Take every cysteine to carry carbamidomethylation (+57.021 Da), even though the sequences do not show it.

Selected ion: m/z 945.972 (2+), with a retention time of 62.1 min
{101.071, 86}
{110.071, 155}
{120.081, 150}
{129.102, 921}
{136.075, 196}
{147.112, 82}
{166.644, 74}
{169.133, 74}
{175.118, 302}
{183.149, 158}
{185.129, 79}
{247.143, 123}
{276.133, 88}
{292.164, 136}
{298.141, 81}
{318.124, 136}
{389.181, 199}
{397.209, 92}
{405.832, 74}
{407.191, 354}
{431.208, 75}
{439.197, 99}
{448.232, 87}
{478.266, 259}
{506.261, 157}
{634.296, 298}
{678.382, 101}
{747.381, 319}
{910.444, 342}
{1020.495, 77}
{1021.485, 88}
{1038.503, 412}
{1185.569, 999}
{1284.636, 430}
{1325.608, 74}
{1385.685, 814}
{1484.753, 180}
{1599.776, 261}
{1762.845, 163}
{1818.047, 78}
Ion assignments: y1 +R (175.118), y3 +LC (448.232), y5 +GE (634.296), y6 +I (747.381), y7 +Y (910.444), y8 +Q (1038.503), y9 +F (1185.569), y10 +V (1284.636), y11 +T (1385.685), y12 +V (1484.753), y13 +D (1599.776), y14 +Y (1762.845), b2 +KY (292.164), b3 +D (407.191), b4 +V (506.261), y2-NH3 (318.124), y3-NH3 (431.208), y8-H2O (1020.495), b3-H2O (389.181), a4 (478.266), int. VF (247.143), int. FQ (276.133), int. FQY (439.197), Imm-Q (101.071), Imm-F (120.081), Imm-Y (136.075)
Likeliest peptide: KYDVTVFQYIGELCR (confident)
Mods: only the fixed ones; Share of listed intensity explained: 76%; Bonds covered: 12 of 14; Order not fixed by the main ion series: G11-E12, L13-C14

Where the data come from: Organism(s): Homo sapiens. Experimental condition: clinical group: histologically normal; time: fetal; material: heart; extract: SDS-PAGE gel protein fractionation; method: gel fractionation, LTQ Orbitrap Velos; fraction: 09. Digest: trypsin. The peptide ions were fragmented by HCD.